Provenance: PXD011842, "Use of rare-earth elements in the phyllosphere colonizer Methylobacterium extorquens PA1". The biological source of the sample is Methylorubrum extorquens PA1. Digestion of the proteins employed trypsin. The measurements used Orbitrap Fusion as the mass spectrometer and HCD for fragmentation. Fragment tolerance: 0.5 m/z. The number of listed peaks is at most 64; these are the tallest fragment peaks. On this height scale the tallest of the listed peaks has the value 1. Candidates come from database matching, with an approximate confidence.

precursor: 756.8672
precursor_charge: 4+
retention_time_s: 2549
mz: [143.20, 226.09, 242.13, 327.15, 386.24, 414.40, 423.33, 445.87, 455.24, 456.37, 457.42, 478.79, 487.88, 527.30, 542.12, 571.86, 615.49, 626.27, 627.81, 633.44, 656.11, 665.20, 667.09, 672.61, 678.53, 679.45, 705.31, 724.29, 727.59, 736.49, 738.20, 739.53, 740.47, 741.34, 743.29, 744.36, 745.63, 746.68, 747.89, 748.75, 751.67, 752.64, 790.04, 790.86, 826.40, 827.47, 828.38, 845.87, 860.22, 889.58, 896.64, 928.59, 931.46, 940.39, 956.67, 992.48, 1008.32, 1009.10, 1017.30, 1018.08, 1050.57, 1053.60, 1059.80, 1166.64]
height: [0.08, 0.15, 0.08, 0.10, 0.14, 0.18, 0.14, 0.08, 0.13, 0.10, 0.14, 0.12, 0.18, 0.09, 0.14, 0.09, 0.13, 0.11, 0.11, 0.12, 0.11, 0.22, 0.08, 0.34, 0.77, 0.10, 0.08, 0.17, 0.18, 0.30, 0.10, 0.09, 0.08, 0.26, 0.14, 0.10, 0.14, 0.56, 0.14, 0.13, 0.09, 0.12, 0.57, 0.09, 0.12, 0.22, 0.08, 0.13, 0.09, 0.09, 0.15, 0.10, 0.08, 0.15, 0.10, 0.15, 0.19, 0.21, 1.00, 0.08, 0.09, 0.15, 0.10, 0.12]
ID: AADKASAETM(+15.99)PGSNVSPEVLGAVQNQHSGR
Posterior probability: 99%
Modifications: oxidation on M10
Formula: C123H202N40O47S
Theoretical neutral mass: 3023.4367 Da
Precursor error: +1.0 ppm
Interpreted peaks:
826.40	y7
1053.60	y10
1166.64	y11
633.44	y12^2
746.68	y14^2
790.04	y15^2
896.64	y17^2
940.39	y18^2
1017.30	y20^2
678.53	y20^3
143.20	b2
386.24	b4
457.42	b5
615.49	b7
423.33	b9^2
992.48	b10
724.29	b15^2
1050.57	b22^2
672.61	y20-18^3
827.47	b9-18
752.64	p-18^4
828.38	b9-18 iso1